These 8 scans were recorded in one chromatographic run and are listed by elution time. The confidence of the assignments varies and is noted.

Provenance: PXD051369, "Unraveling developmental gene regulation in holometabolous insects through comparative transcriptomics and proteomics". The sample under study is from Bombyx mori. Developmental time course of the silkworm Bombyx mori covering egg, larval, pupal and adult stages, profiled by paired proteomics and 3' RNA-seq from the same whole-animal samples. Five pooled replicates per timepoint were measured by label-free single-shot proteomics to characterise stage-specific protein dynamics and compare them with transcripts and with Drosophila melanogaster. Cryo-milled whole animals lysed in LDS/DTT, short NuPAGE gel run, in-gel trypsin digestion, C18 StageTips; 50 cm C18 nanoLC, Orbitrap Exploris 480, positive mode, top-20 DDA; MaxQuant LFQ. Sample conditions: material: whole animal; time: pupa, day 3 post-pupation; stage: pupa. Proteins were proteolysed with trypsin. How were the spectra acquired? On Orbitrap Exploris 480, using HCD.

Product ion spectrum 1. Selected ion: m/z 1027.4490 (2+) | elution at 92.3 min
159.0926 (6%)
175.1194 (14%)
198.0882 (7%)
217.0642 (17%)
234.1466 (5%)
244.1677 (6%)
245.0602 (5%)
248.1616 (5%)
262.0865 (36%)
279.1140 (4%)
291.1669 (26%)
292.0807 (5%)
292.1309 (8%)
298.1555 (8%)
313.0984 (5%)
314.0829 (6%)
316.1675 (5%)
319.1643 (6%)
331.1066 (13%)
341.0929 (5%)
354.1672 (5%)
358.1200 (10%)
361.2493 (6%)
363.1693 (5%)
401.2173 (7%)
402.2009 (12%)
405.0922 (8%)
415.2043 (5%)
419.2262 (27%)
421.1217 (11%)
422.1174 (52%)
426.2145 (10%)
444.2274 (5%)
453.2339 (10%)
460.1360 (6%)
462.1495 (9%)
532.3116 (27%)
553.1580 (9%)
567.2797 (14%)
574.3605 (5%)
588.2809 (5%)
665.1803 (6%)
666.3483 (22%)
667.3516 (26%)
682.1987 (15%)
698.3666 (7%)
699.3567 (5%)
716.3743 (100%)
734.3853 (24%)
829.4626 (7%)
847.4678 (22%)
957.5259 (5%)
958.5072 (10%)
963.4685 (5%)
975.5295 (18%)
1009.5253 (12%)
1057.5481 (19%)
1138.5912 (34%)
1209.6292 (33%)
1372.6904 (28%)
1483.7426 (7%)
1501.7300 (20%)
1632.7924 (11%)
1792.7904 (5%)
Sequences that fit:
  M(ox)NC(cam)MEYAYQLW(ox)LQGSK - 90%
Precursor error: +4.4 ppm
Cleavages seen: 13 of 15
What each peak is: 159.09 Imm-W | 198.09 b2-CH4SO | 234.15 y2 | 245.06 b2-NH3 | 262.09 b2 | 291.17 y3 | 292.08 C(cam)M internal | 292.13 YQ internal | 316.17 LW(ox) internal | 358.12 b3-CH4SO | 363.17 AYQ internal | 401.22 y4-H2O | 402.20 y4-NH3 | 405.09 b3-NH3 | 419.23 y4 | 421.12 C(cam)ME internal | 422.12 b3 | 444.23 QLW(ox) internal | 532.31 y5 | 553.16 b4 | 665.18 b5-NH3 | 682.20 b5 | 716.37 y6-H2O | 734.39 y6 | 829.46 y7-H2O | 847.47 y7 | 957.53 y8-H2O | 958.51 y8-NH3 | 975.53 y8 | 1138.59 y9 | 1209.63 y10 | 1372.69 y11 | 1501.73 y12

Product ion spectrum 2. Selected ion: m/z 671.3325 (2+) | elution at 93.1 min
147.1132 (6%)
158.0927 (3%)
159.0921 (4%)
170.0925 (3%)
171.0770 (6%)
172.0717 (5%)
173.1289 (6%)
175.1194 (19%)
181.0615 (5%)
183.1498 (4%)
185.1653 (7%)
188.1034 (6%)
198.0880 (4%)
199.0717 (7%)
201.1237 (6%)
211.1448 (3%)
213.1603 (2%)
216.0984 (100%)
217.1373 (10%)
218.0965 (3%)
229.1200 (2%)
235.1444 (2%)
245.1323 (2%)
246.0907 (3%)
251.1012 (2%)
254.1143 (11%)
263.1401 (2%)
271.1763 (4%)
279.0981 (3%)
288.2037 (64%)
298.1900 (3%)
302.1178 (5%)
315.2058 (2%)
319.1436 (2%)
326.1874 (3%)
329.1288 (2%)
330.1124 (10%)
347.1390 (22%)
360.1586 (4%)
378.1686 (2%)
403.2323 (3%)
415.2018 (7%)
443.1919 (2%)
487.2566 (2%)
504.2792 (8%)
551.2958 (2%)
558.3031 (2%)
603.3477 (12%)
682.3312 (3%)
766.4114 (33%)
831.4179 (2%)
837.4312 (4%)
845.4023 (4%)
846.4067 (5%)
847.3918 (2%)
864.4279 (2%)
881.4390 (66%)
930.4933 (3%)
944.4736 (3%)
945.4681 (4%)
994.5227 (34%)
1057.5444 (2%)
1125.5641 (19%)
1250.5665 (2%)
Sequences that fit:
  TNMIDYVTDIR at M+1 - 99%
Cleavages seen: 9 of 10
From protein: Eukaryotic translation initiation factor 3 subunit E (eIF3-S6, Q2F5R8)
Position in protein: 50-60
What each peak is: 158.09 y1-NH3 | 173.13 VT-CO internal | 175.12 y1 | 188.10 a2 | 198.09 b2-H2O | 199.07 b2-NH3 | 201.12 VT internal | 216.10 b2 | 217.14 MI-CO internal | 218.10 NM-CO internal | 229.12 ID internal | 235.14 YV-CO internal | 245.13 MI internal | 246.09 NM internal | 251.10 DY-CO internal | 263.14 YV internal | 271.18 y2-NH3 | 279.10 DY internal | 288.20 y2 | 319.14 a3 | 329.13 b3-H2O | 330.11 b3-NH3 | 347.14 b3 | 360.16 MID internal | 378.17 DYV internal | 403.23 y3 | 487.26 y4-NH3 | 504.28 y4 | 603.35 y5 | 766.41 y6 | 881.44 y7 | 994.52 y8 | 1125.56 y9

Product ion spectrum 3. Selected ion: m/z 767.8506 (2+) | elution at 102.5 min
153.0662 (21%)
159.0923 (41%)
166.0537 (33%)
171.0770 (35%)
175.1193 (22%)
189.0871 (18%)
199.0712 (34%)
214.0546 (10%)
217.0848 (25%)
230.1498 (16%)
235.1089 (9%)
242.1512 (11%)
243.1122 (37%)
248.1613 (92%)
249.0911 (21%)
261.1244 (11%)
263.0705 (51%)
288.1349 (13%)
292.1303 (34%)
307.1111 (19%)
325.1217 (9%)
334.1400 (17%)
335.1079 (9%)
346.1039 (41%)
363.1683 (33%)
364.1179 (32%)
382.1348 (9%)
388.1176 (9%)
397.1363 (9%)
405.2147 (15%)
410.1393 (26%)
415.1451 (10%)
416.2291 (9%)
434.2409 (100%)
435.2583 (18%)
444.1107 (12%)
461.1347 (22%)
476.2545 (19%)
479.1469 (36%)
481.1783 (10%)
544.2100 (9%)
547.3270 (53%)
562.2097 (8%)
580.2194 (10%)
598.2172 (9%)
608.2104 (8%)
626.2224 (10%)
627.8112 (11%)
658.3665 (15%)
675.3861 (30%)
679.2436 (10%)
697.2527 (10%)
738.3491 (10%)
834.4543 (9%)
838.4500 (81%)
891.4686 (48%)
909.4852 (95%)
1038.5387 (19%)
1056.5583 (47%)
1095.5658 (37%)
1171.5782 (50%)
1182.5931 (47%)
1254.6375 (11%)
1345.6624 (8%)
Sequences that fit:
  N(deam)TM(ox)DFAYQLWTK - 99%
Precursor error: +3.7 ppm
Cleavages seen: 9 of 11
What each peak is: 159.09 Imm-W | 189.09 a2 | 199.07 b2-H2O | 217.08 b2 | 230.15 y2-H2O | 235.11 AY internal | 242.15 QL internal | 248.16 y2 | 249.09 TM(ox) internal | 263.07 M(ox)D internal | 288.13 WT internal | 292.13 YQ internal | 334.14 DFA internal | 346.10 b3-H2O | 363.17 AYQ internal | 364.12 b3 | 405.21 YQL internal | 410.14 M(ox)DF internal | 415.15 b4-CH4SO | 416.23 y3-H2O | 434.24 y3 | 461.13 b4-H2O | 476.25 AYQL internal | 479.15 b4 | 481.18 M(ox)DFA internal | 547.33 y4 | 598.22 a5 | 608.21 b5-H2O | 626.22 b5 | 658.37 y5-NH3 | 675.39 y5 | 679.24 b6-H2O | 697.25 b6 | 838.45 y6 | 891.47 y7-H2O | 909.49 y7 | 1038.54 y8-H2O | 1056.56 y8 | 1171.58 y9

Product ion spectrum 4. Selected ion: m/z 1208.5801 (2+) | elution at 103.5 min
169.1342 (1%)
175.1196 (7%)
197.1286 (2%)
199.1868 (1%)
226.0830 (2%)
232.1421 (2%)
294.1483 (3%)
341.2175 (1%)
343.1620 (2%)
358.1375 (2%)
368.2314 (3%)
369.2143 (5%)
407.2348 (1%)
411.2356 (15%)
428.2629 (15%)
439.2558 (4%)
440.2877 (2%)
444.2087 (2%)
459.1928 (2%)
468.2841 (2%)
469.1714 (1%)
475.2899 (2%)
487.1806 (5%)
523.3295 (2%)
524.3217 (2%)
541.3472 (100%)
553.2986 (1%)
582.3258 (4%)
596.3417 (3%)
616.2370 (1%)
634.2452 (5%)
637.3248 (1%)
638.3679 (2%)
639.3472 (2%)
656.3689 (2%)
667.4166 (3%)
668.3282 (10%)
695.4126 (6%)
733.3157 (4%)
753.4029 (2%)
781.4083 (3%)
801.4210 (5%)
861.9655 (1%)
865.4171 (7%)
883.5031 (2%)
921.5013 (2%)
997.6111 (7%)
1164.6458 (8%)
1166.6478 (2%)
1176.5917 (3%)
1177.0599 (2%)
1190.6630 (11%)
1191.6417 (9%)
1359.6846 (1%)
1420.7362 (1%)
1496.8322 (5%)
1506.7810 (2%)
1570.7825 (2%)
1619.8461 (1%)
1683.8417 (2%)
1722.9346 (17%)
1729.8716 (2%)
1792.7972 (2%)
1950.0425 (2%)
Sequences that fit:
  (ac)-NSNEFVIFKEDSVPMTEIM(ox)K - 40%
What each peak is: 226.08 b2-H2O | 294.15 y2 | 358.14 b3 | 407.23 y3 | 469.17 b4-H2O | 487.18 b4 | 616.24 b5-H2O | 634.25 b5 | 637.32 y5 | 733.32 b6 | 801.42 y7-CH4SO | 865.42 y7 | 1359.68 y12-CH4SO | 1619.85 y14-CH4SO | 1683.84 y14

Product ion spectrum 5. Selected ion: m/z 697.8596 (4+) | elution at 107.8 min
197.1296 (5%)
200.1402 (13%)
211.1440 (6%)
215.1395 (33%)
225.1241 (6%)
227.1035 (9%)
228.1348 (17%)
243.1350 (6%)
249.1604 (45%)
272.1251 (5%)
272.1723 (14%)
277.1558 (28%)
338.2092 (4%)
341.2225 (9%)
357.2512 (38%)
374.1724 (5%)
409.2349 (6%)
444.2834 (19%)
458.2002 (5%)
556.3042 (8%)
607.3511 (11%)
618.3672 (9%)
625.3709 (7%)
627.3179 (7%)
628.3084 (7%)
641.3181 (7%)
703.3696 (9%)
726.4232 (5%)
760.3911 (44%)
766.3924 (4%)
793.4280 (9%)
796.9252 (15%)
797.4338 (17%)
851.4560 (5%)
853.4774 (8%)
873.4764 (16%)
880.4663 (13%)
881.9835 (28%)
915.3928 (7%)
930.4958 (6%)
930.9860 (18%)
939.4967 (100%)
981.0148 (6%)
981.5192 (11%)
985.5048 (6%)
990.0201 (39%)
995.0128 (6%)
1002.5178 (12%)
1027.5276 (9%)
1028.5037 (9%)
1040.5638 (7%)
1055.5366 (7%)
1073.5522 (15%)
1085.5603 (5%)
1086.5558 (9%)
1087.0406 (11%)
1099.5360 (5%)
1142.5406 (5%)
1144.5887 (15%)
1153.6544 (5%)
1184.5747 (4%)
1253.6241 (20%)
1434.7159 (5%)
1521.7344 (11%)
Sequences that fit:
  YLIN(deam)ISNNRNQEAIAAEIGFFHPR - 40%
  YLINISN(deam)NRNQEAIAAEIGFFHPR - 40%
  YLINISNNRN(deam)QEAIAAEIGFFHPR - 5%
  YLINISNN(deam)RNQEAIAAEIGFFHPR - 5%
The site of the modification is ambiguous.
What each peak is, assuming the first: 249.16 a2 | 272.13 AAE internal | 272.17 y2 | 277.16 b2 | 409.23 y3 | 556.30 y4 | 703.37 y5 | 760.39 y6 | 873.48 y7 | 985.50 y17^2 | 1002.52 y8 | 1055.54 y9-H2O | 1073.55 y9 | 1144.59 y10

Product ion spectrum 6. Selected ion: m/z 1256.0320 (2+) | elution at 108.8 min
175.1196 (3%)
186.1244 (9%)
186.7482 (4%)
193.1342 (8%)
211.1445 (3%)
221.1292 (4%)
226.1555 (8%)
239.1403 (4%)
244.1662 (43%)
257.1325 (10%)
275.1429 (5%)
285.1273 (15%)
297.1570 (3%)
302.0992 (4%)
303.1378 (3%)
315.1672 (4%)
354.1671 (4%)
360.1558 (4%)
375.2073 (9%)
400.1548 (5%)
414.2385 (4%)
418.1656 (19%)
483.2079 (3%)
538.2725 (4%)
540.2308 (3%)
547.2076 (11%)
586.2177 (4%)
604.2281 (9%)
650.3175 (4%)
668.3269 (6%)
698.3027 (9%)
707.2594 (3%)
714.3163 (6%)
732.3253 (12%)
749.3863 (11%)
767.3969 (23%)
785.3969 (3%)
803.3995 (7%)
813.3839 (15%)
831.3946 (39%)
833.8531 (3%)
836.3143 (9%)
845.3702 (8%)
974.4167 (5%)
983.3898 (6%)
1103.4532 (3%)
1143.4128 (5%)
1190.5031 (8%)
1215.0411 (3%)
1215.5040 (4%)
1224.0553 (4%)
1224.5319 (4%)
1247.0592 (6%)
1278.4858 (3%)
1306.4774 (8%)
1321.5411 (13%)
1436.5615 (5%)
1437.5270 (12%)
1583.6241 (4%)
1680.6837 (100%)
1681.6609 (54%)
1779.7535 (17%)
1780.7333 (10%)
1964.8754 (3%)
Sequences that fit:
  (ac)-M(ox)LDEGKVPFDMSEEFC(cam)YMPK - 90%
Precursor error: -0.8 ppm
Cleavages seen: 17 of 19
What each peak is: 186.12 GK internal | 226.16 y2-H2O | 239.14 b2-CH4SO | 244.17 y2 | 275.14 a2 | 285.13 b2-H2O | 297.16 EGK-H2O internal | 302.10 DEG internal | 303.14 b2 | 315.17 EGK internal | 354.17 b3-CH4SO | 360.16 PFD internal | 375.21 y3 | 400.15 b3-H2O | 414.24 EGKV internal | 418.17 b3 | 483.21 b4-CH4SO | 538.27 y4 | 540.23 b5-CH4SO | 547.21 b4 | 586.22 b5-H2O | 604.23 b5 | 668.33 b6-CH4SO | 698.30 y5 | 714.32 b6-H2O | 732.33 b6 | 767.40 b7-CH4SO | 803.40 a7 | 813.38 b7-H2O | 831.39 b7 | 833.85 b14^2 | 845.37 y6 | 974.42 y7 | 1103.45 y8 | 1190.50 y9 | 1321.54 y10 | 1436.56 y11 | 1583.62 y12 | 1680.68 y13 | 1779.75 y14 | 1964.88 y16

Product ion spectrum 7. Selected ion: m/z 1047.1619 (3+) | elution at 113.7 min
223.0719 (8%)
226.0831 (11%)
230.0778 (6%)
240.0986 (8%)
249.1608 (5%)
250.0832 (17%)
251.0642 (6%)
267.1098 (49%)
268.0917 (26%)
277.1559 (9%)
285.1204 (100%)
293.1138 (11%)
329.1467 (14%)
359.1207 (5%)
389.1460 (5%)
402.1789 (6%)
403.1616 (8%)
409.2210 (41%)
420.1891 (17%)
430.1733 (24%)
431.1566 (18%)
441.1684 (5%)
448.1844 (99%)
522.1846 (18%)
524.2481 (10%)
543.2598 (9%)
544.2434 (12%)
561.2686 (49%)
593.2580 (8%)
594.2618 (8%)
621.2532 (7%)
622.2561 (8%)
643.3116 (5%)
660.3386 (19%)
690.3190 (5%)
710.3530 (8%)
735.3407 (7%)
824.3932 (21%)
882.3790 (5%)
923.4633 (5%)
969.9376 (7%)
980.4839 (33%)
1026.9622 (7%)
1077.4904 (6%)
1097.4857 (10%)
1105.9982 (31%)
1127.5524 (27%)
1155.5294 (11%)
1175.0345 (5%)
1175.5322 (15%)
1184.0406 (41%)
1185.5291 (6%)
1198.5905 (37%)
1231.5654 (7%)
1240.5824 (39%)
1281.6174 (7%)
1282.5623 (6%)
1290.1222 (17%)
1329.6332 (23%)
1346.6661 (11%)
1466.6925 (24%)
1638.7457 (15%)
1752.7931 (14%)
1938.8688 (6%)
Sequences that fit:
  (ac)-NQYLVLGVGTNWNGDHMAFGVNSVDSFR - 50%
What each peak is: 249.16 YL-CO internal | 267.11 b2-H2O | 268.09 b2-NH3 | 277.16 YL internal | 285.12 b2 | 402.18 TNW internal | 409.22 y3 | 420.19 a3 | 430.17 b3-H2O | 431.16 b3-NH3 | 448.18 b3 | 524.25 y4 | 543.26 b4-H2O | 544.24 b4-NH3 | 561.27 b4 | 643.31 b5-NH3 | 660.34 b5 | 710.35 y6 | 824.39 y7 | 923.46 y8 | 969.94 y17^2 | 980.48 y9 | 1026.96 y18^2 | 1077.49 y19^2 | 1097.49 y20-NH3^2 | 1106.00 y20^2 | 1127.55 y10 | 1155.53 y21^2 | 1175.03 y22-H2O^2 | 1175.53 y22-NH3^2 | 1184.04 y22^2 | 1198.59 y11 | 1231.57 y23-H2O^2 | 1240.58 y23^2 | 1281.62 y24-NH3^2 | 1290.12 y24^2 | 1329.63 y12 | 1346.67 y25^2 | 1466.69 y13 | 1638.75 y15 | 1752.79 y16 | 1938.87 y17

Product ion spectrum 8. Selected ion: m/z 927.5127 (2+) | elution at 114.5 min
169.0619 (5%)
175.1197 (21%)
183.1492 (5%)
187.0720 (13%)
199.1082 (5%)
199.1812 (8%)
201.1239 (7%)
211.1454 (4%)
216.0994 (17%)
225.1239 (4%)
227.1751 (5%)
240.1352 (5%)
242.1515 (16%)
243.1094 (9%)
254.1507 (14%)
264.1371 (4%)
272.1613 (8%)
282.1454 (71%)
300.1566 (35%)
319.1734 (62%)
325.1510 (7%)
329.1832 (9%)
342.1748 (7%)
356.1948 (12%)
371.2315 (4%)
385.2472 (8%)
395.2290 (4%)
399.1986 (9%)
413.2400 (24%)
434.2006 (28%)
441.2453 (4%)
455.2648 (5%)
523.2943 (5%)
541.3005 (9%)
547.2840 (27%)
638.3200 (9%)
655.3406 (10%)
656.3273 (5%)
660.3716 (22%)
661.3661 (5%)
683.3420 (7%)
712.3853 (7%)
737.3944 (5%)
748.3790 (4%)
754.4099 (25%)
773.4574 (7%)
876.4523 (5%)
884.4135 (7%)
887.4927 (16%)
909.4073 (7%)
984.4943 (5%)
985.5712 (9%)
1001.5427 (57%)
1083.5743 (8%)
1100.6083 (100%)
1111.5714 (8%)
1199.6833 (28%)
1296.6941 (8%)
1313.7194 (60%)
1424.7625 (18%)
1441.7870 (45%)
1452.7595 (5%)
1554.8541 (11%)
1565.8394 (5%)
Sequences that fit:
  (ac)-GSIIQNVVNNLIIDGSR - 45%
What each peak is: 169.06 b2-H2O | 175.12 y1 | 187.07 b2 | 199.18 II-CO internal | 201.12 SI internal | 227.18 II internal | 242.15 IQ internal | 243.11 QN internal | 272.16 a3 | 282.15 b3-H2O | 300.16 b3 | 319.17 y3 | 356.19 IQN internal | 385.25 a4 | 395.23 b4-H2O | 413.24 b4 | 434.20 y4 | 441.25 QNVV internal | 455.26 IQNV internal | 523.29 b5-H2O | 541.30 b5 | 547.28 y5 | 638.32 b6-NH3 | 655.34 b6 | 660.37 y6 | 712.39 y13-H2O^2 | 737.39 b7-NH3 | 754.41 b7 | 773.46 y7 | 887.49 y8 | 1001.54 y9 | 1083.57 y10-NH3 | 1100.61 y10 | 1199.68 y11 | 1296.69 y12-NH3 | 1313.72 y12 | 1424.76 y13-NH3 | 1441.79 y13 | 1554.85 y14